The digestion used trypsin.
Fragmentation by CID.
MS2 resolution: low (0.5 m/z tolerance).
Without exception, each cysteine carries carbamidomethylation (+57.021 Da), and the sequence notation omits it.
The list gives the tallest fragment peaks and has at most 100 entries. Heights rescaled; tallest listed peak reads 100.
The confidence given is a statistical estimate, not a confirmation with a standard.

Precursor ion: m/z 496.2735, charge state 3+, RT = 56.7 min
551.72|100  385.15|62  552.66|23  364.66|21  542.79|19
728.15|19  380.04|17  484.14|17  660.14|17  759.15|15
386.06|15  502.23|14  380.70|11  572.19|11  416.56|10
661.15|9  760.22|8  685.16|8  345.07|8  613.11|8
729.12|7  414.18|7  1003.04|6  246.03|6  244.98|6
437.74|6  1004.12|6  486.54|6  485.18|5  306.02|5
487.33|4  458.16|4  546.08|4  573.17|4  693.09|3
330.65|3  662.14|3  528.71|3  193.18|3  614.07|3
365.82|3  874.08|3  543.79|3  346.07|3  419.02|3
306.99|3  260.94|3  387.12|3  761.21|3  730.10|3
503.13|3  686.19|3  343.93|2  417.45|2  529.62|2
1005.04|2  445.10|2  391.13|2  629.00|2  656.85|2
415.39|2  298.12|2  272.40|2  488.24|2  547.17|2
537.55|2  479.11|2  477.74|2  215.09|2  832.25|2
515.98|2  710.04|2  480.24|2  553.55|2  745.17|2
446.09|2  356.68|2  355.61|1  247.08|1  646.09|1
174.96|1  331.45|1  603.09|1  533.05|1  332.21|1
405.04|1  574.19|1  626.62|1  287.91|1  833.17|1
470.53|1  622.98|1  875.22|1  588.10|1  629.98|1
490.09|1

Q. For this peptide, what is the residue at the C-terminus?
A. Arginine, written R.

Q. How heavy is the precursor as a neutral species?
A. The expression (m/z − 1.00728) × 3 evaluates to 1485.799 Da.

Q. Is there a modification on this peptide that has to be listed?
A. No, none to report.

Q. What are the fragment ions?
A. 385.15 y3 +PIR; 484.14 y4 +V; 613.11 y5 +E; 728.15 y6 +D; 364.66 y6++; 414.18 y7++ +V; 660.14 b5; 759.15 b6 +V; 380.04 b6++; 437.74 b7++ +D; 502.23 b8++ +E; 551.72 b9++ +V; 656.85 b11++ +PI; 542.79 b9-H2O++; 386.06 y3 13C; 485.18 y4 13C; 614.07 y5 13C; 661.15 b5 13C; 729.12 y6 13C; 760.22 b6 13C

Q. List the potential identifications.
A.
1. HIVFYVDEVPIR 99%

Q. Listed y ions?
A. y3, y4, y5, y6 and y7.